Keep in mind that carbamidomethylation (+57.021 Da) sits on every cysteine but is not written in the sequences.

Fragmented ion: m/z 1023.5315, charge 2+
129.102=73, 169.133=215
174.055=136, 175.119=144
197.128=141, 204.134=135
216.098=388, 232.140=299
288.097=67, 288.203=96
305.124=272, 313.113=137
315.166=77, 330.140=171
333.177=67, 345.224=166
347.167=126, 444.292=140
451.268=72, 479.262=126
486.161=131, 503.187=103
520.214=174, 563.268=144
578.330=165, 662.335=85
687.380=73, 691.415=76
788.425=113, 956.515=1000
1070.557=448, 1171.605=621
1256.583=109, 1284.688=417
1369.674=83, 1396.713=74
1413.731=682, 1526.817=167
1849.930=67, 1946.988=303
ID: VPPNGLVIYCGTIVTEEGK [0.99]
Precursor error: -0.9 ppm; Intensity explained: 21%; Bonds covered: 9 of 18; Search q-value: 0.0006; Neutral mass: 2045.048 Da
Fragment annotation: 204.134 = y2, 333.177 = y3, 563.268 = y5, 662.335 = y6, 1256.583 = y11, 1369.674 = y12, 1849.930 = y17, 1946.988 = y18, 197.128 = b2, 578.330 = b6, 129.102 = y1-H2O, 315.166 = y3-H2O, 169.133 = a2

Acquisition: Species in the dataset: Spodoptera frugiperda and Trichoplusia ni. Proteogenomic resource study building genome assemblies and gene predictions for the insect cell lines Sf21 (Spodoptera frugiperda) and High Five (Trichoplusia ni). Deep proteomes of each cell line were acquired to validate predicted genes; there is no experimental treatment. The peptides result from digestion with trypsin. Charge deconvolution was applied to those fragments whose charge was readable.